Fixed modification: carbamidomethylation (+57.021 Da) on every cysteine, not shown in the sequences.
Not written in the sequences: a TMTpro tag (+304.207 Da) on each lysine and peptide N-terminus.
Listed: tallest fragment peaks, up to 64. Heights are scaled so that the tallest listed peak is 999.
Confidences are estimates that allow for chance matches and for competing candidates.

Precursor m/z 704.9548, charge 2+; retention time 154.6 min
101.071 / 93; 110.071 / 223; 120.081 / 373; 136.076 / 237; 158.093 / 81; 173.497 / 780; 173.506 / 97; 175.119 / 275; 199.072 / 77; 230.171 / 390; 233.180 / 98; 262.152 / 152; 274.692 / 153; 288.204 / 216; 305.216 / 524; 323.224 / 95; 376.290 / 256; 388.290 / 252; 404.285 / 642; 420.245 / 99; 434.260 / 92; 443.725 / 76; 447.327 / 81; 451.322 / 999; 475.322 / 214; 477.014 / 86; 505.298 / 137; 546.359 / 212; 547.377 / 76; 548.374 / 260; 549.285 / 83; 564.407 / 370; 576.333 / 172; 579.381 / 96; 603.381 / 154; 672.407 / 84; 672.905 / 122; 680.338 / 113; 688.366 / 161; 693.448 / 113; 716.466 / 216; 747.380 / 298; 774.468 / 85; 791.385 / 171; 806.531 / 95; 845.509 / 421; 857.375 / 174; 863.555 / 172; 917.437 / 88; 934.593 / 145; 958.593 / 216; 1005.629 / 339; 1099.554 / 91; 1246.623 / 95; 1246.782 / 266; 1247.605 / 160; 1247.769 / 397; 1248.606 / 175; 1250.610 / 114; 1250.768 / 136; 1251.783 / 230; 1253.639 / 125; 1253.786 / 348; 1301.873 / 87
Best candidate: VAAGLQ(deam)IK
Probability correct: 0.99
Modifications: deamidation on Q6
Chemical formula: C52[13C]14H115N11[15N]4O17
Calculated monoisotopic mass: 1407.8946 Da
Cleavages seen: 7 of 7
Protein match: Importin subunit beta-1 (Kpnb1, P70168)
Residues: 55-62
Neutral mass: 1407.895 Da
Assigned peaks:
m/z 305.216: tag ion
m/z 376.290: a1
m/z 404.285: b1
m/z 447.327: a2
m/z 451.322: y1
m/z 475.322: b2
m/z 546.359: b3
m/z 547.377: y2-NH3
m/z 564.407: y2
m/z 603.381: b4
m/z 693.448: y3
m/z 716.466: b5
m/z 806.531: y4
m/z 845.509: b6
m/z 863.555: y5
m/z 934.593: y6
m/z 958.593: b7
m/z 1005.629: y7

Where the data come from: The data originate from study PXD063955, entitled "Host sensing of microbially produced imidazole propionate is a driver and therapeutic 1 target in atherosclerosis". Source organism: Mus musculus. Peptides were generated by digestion with trypsin. Measured on Orbitrap Fusion (HCD).